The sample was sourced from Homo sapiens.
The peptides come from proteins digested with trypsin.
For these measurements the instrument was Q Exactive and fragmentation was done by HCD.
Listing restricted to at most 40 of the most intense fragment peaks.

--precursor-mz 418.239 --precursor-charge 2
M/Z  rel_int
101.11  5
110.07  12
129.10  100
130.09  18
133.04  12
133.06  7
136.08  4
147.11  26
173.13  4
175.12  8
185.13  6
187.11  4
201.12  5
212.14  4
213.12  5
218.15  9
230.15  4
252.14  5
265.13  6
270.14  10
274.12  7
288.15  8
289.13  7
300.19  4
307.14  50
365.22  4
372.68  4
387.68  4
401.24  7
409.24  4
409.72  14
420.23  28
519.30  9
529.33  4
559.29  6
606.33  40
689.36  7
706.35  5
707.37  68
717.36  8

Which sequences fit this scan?
  KTSVLC(cam)K: 0.99

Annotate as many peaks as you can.
y1+	147.11
y2+	307.14
y3+	420.23
y4+	519.30
y5+	606.33
y6+	707.37
b2+	230.15
b5+	529.33
b6+	689.36
y1-H2O+	129.10
y1-NH3+	130.09
y2-H2O+	289.13
b2-H2O+	212.14
b2-NH3+	213.12
a1+	101.11
precursor-H2O++	409.24
precursor-NH3++	409.72
int. SV	187.11
int. TSV-H2O	270.14
int. LC(cam)	274.12
int. TSV	288.15
int. SVL	300.19
int. TSVL	401.24
imm. C(cam)	133.04

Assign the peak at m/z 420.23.
The ion at m/z 420.23 is y3+, corresponding to the last 3 residues (LCK), charge 1+.

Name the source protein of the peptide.
Titin (TTN, Q8WZ42), residues 15742 to 15748.

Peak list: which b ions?
b2, b5 and b6.

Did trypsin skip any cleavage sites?
1, C-terminal to K1.